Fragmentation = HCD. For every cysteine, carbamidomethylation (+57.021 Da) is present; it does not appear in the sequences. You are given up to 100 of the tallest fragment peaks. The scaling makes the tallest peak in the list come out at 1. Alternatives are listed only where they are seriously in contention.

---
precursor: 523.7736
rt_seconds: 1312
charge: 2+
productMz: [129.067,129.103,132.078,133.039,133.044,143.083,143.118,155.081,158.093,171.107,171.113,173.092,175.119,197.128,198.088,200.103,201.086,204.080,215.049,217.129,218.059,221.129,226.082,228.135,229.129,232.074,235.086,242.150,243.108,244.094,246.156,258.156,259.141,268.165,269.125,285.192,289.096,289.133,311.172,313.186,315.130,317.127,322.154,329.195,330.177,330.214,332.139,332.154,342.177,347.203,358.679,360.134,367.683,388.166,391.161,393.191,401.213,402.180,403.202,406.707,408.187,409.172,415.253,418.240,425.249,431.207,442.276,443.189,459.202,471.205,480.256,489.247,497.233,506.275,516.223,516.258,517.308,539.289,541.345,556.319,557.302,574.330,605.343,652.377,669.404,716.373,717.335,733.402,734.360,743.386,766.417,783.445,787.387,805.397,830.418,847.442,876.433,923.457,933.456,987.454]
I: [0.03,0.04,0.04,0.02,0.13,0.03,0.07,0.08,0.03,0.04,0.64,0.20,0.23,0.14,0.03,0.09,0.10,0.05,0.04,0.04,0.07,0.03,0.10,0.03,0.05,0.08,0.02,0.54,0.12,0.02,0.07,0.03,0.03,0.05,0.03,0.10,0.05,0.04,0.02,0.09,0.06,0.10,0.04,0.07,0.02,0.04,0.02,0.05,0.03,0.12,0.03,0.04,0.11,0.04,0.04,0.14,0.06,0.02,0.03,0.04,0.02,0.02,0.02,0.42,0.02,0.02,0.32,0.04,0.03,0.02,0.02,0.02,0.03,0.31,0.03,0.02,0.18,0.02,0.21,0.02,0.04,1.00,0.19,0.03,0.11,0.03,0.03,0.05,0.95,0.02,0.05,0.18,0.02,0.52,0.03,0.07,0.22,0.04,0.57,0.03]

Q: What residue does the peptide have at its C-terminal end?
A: R (arginine).

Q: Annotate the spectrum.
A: 175.119 y1+; 246.156 y2+; 347.203 y3+; 418.240 y4+; 517.308 y5+; 574.330 y6+; 734.360 y7+; 367.683 y7++; 805.397 y8+; 403.202 y8++; 876.433 y9+; 933.456 y10+; 171.113 b2+; 242.150 b3+; 313.186 b4+; 158.093 y1-NH3+; 229.129 y2-NH3+; 329.195 y3-H2O+; 330.177 y3-NH3+; 401.213 y4-NH3+; 556.319 y6-H2O+; 557.302 y6-NH3+; 717.335 y7-NH3+; 358.679 y7-H2O++; 787.387 y8-H2O+; 143.118 a2+; 285.192 a4+; 129.067 internal GA; 143.083 internal AA; 155.081 internal AT-H2O; 173.092 internal AT; 200.103 internal GAA; 204.080 internal AC-CO; 218.059 internal CG; 228.135 internal GVA; 232.074 internal AC; 289.096 internal ACG; 317.127 internal CGV; 360.134 internal GAAC; 388.166 internal ACGV; 133.044 imm(C(cam))

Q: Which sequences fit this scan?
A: LGAACGVATAR
Assignment confidence: near certain
Other contenders: -

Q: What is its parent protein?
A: Insulin-like growth factor-binding protein 1 (IGFBP1, P08833), residues 67 to 77.

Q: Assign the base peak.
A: That's y6+ at m/z 574.330, in other words the last 6 residues (GVATAR), charge 1+.

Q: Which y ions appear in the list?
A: y1, y2, y3, y4, y5, y6, y7, y8, y9 and y10.

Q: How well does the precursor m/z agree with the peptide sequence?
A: The m/z should be 523.7742 in theory, so the error is -1.2 ppm.